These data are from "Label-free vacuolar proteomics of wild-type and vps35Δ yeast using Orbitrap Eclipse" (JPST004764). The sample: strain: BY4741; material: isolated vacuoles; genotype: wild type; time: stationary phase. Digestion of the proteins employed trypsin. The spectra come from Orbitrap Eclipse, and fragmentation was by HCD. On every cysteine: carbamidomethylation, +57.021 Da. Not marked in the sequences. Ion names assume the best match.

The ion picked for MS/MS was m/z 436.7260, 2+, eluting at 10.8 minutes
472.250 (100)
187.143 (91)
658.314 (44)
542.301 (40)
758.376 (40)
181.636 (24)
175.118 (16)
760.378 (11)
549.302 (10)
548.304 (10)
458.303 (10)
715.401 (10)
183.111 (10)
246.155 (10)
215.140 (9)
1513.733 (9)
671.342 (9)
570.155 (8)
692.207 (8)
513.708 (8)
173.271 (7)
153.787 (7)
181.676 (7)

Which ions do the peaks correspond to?
175.118 y(1), 187.143 a(2), 215.140 b(2), 246.155 y(2), 472.250 y(4), 658.314 y(6)

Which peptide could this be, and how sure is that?
TIADPEAR
Confidence in the match: firm, 98%

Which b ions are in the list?
b2.

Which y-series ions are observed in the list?
y1, y2, y4 and y6.

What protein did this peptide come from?
Elongation factor 3A (YEF3, P16521), residues 300 to 307 (shared; other genes: 1).

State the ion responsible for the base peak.
Peak at m/z 472.250, assigned y(4): the last 4 residues (PEAR), charge 1+.